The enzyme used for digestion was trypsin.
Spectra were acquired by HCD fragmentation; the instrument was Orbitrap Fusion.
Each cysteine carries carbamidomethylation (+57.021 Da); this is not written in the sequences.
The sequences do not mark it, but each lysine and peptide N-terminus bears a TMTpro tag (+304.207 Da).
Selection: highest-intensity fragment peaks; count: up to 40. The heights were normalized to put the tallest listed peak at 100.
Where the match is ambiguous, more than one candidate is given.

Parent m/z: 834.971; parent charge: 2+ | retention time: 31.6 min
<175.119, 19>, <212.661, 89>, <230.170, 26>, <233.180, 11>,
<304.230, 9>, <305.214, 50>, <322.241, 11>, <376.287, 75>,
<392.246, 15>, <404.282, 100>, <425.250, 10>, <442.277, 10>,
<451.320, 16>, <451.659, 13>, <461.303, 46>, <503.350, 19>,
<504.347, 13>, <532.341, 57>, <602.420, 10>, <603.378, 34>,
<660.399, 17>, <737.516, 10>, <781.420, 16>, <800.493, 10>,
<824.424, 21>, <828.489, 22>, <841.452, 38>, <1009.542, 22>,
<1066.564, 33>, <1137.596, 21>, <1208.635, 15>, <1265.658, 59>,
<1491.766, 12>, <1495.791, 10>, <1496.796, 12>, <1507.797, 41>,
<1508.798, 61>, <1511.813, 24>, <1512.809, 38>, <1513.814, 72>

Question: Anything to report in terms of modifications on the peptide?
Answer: No.

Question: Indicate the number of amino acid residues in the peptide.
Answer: It contains 16 residues.

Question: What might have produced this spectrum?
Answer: VGAAGPAPGTGSGPLR 99%

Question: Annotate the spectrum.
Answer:
175.119	y1
305.214	tag ion
376.287	a1
404.282	b1
425.250	y4-NH3
442.277	y4
461.303	b2
504.347	a3
532.341	b3
603.378	b4
660.399	b5
800.493	a7
824.424	y9-NH3
828.489	b7
841.452	y9
1009.542	y11
1066.564	y12
1137.596	y13
1208.635	y14
1265.658	y15

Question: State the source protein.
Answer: E3 ubiquitin-protein ligase HECTD3 (Hectd3, F1LVZ9), residues 75 to 90.

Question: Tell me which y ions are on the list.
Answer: y1, y4, y9, y11, y12, y13, y14 and y15.

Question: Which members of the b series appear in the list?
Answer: b1, b2, b3, b4, b5 and b7.

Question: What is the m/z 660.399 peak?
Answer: It is b5 at m/z 660.399: the first 5 residues (VGAAG), charge 1+.